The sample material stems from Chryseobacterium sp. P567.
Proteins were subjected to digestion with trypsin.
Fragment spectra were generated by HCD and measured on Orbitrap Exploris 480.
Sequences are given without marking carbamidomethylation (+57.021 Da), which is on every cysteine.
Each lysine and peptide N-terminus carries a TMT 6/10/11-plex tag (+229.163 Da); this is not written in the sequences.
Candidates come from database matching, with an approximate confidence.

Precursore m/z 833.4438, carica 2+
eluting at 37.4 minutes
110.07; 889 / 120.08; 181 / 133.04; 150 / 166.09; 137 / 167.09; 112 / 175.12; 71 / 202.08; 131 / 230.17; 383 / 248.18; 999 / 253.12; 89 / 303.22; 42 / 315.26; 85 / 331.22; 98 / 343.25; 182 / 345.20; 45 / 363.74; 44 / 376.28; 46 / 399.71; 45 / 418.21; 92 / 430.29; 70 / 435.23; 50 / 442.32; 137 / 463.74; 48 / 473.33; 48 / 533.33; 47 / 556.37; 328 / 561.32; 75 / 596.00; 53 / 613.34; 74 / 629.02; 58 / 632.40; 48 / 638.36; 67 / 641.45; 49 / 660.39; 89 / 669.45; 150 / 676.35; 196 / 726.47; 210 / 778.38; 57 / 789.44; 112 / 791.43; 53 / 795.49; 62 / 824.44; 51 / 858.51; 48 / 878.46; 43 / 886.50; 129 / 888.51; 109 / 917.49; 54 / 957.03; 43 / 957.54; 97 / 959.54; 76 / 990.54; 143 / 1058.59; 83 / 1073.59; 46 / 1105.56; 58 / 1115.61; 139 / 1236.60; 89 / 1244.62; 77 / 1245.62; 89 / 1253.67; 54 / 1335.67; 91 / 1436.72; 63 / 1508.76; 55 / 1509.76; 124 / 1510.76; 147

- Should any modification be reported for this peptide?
  Modifications to report: none.

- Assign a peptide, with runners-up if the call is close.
  #1 TVMDLVANASPYR (99%)

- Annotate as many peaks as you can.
  175.12 y1, 230.17 tag ion, 303.22 a1, 331.22 b1, 418.21 y3-NH3, 430.29 b2, 435.23 y3, 533.33 a3, 561.32 b3, 676.35 b4, 778.38 y7, 789.44 b5, 824.44 prec-H2O(2+), 888.51 b6, 959.54 b7, 990.54 y9, 1073.59 b8, 1105.56 y10, 1236.60 y11, 1335.67 y12